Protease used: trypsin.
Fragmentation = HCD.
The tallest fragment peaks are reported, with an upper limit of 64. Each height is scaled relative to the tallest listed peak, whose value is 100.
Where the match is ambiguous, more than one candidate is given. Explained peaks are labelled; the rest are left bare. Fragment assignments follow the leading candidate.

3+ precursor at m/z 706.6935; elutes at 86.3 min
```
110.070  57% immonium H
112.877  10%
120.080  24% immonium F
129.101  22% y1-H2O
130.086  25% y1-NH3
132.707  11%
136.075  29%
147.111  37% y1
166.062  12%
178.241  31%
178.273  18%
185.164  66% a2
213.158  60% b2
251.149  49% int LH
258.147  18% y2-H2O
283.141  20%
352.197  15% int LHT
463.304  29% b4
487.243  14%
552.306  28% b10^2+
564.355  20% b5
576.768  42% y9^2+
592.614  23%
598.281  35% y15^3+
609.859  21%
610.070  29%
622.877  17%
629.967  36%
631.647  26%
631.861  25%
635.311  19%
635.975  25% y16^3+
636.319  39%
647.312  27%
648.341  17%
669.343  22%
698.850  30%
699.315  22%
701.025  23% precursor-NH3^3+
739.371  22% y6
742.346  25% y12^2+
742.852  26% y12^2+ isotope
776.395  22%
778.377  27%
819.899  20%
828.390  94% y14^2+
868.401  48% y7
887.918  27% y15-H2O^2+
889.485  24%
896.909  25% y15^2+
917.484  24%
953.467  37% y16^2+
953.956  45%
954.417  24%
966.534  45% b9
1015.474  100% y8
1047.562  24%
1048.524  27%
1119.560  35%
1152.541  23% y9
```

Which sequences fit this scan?
IVLHTASPFHFETTNFEK (prob. 0.99)